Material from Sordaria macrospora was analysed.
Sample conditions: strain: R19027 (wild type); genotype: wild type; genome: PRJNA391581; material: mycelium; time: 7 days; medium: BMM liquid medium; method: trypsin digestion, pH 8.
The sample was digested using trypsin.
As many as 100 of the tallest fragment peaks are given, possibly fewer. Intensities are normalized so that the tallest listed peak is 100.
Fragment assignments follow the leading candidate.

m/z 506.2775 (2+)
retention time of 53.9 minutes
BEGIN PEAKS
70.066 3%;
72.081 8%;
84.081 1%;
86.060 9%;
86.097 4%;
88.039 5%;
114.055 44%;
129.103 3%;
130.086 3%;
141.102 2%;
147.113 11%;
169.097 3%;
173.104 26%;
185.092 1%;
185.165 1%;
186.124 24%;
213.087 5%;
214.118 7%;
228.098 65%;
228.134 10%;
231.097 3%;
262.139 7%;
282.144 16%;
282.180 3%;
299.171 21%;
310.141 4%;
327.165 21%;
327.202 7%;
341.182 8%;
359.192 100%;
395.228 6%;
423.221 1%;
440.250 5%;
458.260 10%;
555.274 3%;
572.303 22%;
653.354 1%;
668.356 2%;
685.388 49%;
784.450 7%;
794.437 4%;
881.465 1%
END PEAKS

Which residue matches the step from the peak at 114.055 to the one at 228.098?
For a gap of 114.043, the match is asparagine (N), with residue mass 114.043.

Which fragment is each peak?
70.07 (imm P), 72.08 (imm V), 84.08 (imm K-NH3), 86.06 (a1), 86.10 (imm L/I), 88.04 (imm D), 114.06 (b1), 129.10 (y1-H2O), 130.09 (y1-NH3), 147.11 (y1), 185.09 (internal PD-CO), 186.12 (internal NV-CO), 213.09 (internal PD), 214.12 (internal NV), 228.10 (b2), 228.13 (internal LN), 262.14 (y2), 299.17 (a3), 310.14 (b3-NH3), 327.17 (b3), 327.20 (internal NVL), 341.18 (y3-H2O), 359.19 (y3), 423.22 (b4-NH3), 440.25 (b4), 458.26 (y4), 555.27 (y5-NH3), 572.30 (y5), 668.36 (y6-NH3), 685.39 (y6), 784.45 (y7), 881.47 (y8-NH3)

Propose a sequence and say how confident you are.
(ac)-ANVLNVPDK
Estimated confidence: almost certain, 99%

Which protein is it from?
Cytochrome b5 heme-binding domain-containing protein (SMACR_05553, A0A8S9A050), residues 2 to 10.